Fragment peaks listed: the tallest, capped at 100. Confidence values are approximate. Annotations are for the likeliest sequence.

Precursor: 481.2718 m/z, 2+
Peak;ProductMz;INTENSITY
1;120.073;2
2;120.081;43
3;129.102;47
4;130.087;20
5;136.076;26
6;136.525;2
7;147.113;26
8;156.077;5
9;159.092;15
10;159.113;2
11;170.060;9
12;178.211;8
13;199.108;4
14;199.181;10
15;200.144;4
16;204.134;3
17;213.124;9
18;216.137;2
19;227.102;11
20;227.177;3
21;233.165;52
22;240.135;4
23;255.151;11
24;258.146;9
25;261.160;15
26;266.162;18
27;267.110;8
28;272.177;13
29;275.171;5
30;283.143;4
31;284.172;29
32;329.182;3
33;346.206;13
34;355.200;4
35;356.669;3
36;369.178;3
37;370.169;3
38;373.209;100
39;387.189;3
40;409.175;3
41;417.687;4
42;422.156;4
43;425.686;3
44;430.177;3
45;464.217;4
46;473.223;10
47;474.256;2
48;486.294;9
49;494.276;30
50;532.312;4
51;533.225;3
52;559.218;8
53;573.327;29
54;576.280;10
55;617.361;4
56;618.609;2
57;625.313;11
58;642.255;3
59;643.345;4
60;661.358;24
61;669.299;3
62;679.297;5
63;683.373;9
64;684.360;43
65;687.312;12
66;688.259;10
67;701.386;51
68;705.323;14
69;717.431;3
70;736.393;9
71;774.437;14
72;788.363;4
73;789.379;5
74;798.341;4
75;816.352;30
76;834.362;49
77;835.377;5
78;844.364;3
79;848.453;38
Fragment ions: 147.113 = y1+ +K | 373.209 = y3+ +PE | 486.294 = y4+ +L | 573.327 = y5+ +S | 701.386 = y6+ +Q | 848.453 = y7+ +F | 261.160 = b2+ +LF | 129.102 = y1-H2O+ | 130.087 = y1-NH3+ | 258.146 = y2-H2O+ | 355.200 = y3-H2O+ | 683.373 = y6-H2O+ | 684.360 = y6-NH3+ | 233.165 = a2+ | 199.108 = internal PE-CO | 227.102 = internal PE | 329.182 = internal QSL | 120.081 = F immonium
Candidate peptides:
- LFQSLPEK, fairly confident
Monoisotopic mass: 960.5280 Da
Intensity explained: 50%

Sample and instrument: The study covers Spodoptera frugiperda and Trichoplusia ni. Experimental condition: strain: High Five; material: cells; extract: tryptic peptides, high pH reversed-phase prefractionated; method: MaxQuant Andromeda peak list, HCD FTMS. The proteins were cleaved with trypsin. Processing: isotope clusters collapsed and converted to charge 1; other peaks left as measured.